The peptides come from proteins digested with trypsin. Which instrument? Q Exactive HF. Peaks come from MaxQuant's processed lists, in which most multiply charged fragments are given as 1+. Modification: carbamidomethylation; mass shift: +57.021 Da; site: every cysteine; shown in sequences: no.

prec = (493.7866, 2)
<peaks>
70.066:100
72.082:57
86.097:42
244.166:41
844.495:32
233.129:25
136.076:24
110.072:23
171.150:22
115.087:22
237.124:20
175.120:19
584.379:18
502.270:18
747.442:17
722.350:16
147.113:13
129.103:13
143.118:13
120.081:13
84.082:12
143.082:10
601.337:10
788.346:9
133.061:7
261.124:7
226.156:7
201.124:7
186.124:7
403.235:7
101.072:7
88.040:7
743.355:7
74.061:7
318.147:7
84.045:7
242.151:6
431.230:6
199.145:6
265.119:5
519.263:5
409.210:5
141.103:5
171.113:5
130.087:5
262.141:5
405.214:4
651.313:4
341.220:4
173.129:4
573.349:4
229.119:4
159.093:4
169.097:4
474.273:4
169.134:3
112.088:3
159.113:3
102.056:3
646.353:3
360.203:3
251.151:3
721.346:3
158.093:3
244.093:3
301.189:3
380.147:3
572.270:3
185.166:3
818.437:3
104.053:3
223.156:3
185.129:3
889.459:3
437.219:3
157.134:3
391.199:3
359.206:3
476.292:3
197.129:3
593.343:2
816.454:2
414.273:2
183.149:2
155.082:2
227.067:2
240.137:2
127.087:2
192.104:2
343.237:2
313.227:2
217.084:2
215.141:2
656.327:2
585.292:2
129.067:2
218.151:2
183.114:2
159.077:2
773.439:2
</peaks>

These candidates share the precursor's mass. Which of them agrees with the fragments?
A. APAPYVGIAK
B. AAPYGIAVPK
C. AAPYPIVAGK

B

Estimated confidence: 0.99
Identified fragments:
* 147.113 = y1 +K
* 244.166 = y2 +P
* 343.237 = y3 +V
* 414.273 = y4 +A
* 584.379 = y6 +GI
* 747.442 = y7 +Y
* 844.495 = y8 +P
* 143.082 = b2 +AA
* 240.137 = b3 +P
* 129.103 = y1-H2O
* 130.087 = y1-NH3
* 226.156 = y2-H2O
* 115.087 = a2
* 141.103 = AP-CO internal
* 143.118 = GI-CO internal
* 157.134 = IA-CO internal
* 169.097 = AP internal
* 169.134 = VP-CO internal
* 171.113 = GI internal
* 185.129 = IA internal
* 197.129 = VP internal
* 233.129 = PY-CO internal
* 242.151 = GIA internal
* 261.124 = PY internal
* 318.147 = PYG internal
* 341.220 = GIAV internal
* 405.214 = YGIA internal
* 431.230 = PYGI internal
* 502.270 = PYGIA internal
* 601.337 = PYGIAV internal
* 70.066 = immonium P
* 72.082 = immonium V
* 84.082 = immonium K-NH3
* 86.097 = immonium L/I
* 136.076 = immonium Y